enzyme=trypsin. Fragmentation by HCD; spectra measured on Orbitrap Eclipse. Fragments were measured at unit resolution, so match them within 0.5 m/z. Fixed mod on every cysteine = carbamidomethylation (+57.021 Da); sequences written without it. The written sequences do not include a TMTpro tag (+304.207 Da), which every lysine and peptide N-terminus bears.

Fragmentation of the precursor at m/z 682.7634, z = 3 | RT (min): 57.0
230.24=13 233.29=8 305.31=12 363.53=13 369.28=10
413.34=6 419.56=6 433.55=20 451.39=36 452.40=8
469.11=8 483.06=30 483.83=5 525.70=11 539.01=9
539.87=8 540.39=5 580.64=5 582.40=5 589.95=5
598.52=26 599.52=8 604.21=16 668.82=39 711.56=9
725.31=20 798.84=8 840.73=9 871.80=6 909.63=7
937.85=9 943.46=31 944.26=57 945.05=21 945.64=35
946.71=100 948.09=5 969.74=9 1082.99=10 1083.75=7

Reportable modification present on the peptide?
No, none.

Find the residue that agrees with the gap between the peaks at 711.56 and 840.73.
Measured gap 129.17 versus residue mass 129.04: a match to glutamate (E).

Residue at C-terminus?
Lysine [K].

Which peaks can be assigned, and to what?
369.28: b1^2 | 433.55: b2^2 or y1-H2O | 451.39: y1 | 452.40: y1+i | 483.06: b3^2 | 580.64: y2-H2O | 582.40: y7-H2O^2 | 598.52: y2 | 599.52: y2+i | 604.21: b5^2 | 668.82: b6^2 | 711.56: y3 | 725.31: b7^2 | 798.84: b8^2 | 840.73: y4 | 946.71: b3-H2O | 969.74: y5 | 1082.99: y6

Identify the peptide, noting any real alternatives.
#1 KQVLEELFK	99%

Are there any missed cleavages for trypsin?
1 in total, after K1.

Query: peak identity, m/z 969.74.
For m/z 969.74, the assignment is y5: the last 5 residues (EELFK), charge 1+.